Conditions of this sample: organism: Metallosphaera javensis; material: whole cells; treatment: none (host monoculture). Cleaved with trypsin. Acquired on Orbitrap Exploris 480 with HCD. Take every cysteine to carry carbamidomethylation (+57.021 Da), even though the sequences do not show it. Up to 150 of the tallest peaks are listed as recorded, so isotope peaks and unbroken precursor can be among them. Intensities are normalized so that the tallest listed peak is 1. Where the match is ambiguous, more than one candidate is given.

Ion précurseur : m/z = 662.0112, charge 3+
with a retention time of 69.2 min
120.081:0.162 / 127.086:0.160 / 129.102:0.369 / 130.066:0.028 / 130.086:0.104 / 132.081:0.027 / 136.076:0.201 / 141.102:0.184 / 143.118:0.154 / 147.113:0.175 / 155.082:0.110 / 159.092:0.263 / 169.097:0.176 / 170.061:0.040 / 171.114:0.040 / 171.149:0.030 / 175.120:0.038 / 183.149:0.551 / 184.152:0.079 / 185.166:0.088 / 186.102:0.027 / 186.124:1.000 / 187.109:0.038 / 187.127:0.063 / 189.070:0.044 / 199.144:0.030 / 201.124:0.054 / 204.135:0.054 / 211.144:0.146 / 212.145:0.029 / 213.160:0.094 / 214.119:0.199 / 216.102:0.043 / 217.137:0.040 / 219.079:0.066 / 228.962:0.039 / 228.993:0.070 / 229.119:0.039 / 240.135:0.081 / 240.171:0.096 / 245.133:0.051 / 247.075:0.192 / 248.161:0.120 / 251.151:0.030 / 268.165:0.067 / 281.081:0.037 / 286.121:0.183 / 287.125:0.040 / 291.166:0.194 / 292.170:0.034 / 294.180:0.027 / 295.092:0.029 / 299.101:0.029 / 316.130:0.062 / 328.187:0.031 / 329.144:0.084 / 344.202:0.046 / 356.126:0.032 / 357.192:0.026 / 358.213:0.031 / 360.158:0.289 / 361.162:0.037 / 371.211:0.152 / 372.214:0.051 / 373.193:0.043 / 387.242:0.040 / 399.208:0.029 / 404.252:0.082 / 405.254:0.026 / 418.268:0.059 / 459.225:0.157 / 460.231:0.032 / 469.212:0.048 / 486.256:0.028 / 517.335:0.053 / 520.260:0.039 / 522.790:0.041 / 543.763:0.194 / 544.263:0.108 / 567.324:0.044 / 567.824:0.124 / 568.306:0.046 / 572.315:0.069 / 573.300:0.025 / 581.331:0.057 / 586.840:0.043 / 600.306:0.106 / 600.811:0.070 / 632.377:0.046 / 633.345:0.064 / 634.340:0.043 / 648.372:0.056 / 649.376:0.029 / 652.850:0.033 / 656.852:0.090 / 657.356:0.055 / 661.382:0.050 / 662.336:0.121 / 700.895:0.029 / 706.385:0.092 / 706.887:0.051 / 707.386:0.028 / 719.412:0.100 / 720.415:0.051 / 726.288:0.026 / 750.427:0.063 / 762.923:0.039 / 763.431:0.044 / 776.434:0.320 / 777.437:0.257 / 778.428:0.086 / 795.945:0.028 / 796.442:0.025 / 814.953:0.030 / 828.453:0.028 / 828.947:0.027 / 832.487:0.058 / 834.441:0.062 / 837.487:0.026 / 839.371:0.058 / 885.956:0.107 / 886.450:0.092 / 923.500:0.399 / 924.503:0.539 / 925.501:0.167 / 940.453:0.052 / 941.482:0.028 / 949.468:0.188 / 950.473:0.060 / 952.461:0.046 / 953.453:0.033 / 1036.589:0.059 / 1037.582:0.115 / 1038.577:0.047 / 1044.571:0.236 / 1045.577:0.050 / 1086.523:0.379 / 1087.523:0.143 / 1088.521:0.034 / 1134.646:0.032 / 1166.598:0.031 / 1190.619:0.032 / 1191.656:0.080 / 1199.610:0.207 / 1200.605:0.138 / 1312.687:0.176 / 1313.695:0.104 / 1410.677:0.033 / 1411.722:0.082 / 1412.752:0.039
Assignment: NVDMLVILHDN[-17.0265]GVYGLTK, more likely than not, 75%
Precursor neutral mass: 1983.012 Da
What each peak is: [(186.124, "a(2)"), (1086.523, "y(10)"), (129.102, "y(1)-H2O"), (360.158, "int(DML)"), (1199.610, "y(11)"), (136.076, "Imm-Y"), (214.119, "b(2)"), (291.166, "y(5)^2"), (543.763, "y(10)^2"), (949.468, "y(9)"), (1312.687, "y(12)"), (147.113, "y(1)"), (459.225, "int(VDML)"), (1087.523, "y(10) M+1"), (1200.605, "y(11) M+1"), (248.161, "y(2)"), (544.263, "y(10)^2 M+1"), (885.956, "y(16)^2"), (600.306, "y(11)^2"), (1313.695, "y(12) M+1"), (130.086, "y(1)-NH3"), (719.412, "y(7)-H2O"), (886.450, "y(16)^2 M+1"), (706.385, "y(13)^2"), (656.852, "y(12)^2"), (329.144, "b(3)"), (600.811, "y(11)^2 M+1"), (187.127, "a(2) M+1"), (834.441, "y(8)"), (950.473, "y(9) M+1"), (418.268, "y(4)"), (581.331, "y(5)"), (657.356, "y(12)^2 M+1"), (201.124, "y(4)-NH3^2"), (720.415, "y(7)-H2O M+1"), (706.887, "y(13)^2 M+1"), (344.202, "int(MLV)"), (763.431, "y(14)^2 M+1"), (762.923, "y(14)^2"), (361.162, "int(DML) M+1"), (1088.521, "y(10) M+2"), (460.231, "int(VDML) M+1"), (707.386, "y(13)^2 M+2"), (828.453, "y(15)^2")]